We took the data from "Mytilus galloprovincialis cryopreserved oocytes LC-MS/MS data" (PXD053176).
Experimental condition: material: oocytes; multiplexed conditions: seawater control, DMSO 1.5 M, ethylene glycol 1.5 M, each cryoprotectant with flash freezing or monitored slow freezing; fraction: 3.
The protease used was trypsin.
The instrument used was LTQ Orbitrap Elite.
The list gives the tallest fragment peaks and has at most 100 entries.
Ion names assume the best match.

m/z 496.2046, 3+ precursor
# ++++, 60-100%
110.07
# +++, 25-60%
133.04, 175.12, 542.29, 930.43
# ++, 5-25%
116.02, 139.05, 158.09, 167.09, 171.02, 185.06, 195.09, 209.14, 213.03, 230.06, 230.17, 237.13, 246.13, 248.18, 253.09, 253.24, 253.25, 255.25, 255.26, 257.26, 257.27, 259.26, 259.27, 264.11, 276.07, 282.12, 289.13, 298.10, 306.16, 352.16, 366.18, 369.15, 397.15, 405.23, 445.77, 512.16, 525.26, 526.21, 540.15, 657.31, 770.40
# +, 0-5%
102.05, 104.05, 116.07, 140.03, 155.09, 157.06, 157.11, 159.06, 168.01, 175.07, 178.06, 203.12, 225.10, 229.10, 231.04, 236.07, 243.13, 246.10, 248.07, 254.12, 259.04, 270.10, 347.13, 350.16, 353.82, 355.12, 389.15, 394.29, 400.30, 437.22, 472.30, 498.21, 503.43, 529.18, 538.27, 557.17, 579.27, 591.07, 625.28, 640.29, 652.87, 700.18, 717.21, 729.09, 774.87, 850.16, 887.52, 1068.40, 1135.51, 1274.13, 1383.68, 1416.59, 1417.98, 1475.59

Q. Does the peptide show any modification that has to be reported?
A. Yes. What should be reported: carbamidomethylation on C1 and carbamidomethylation on C6.

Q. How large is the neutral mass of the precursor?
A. Multiplying (m/z − 1.00728) by 3 gives a neutral mass of 1485.592 Da.

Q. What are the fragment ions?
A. 104.05 imm. M; 110.07 imm. H; 133.04 a1; 157.11 y1-H2O; 158.09 y1-NH3; 167.09 internal GH-CO; 175.12 y1; 195.09 internal GH; 209.14 internal HV-CO; 225.10 internal DH-CO; 237.13 internal HV; 248.07 a2; 253.09 internal DH; 264.11 internal SGH-H2O; 270.10 internal HC(cam)-CO; 276.07 b2; 282.12 internal SGH; 289.13 y2-NH3; 298.10 internal HC(cam); 306.16 y2; 352.16 internal DHV; 355.12 internal GHC(cam); 366.18 internal IDH; 389.15 internal C(cam)ID; 397.15 internal DSGH; 405.23 y3; 525.26 y4-NH3; 526.21 internal HC(cam)ID; 529.18 a5; 542.29 y4; 557.17 b5; 640.29 y5-NH3; 657.31 y5; 717.21 b6; 770.40 y6; 930.43 y7

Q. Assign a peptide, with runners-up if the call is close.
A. C(cam)DSGHC(cam)IDHVMR (99%)

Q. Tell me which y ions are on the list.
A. y1, y2, y3, y4, y5, y6 and y7.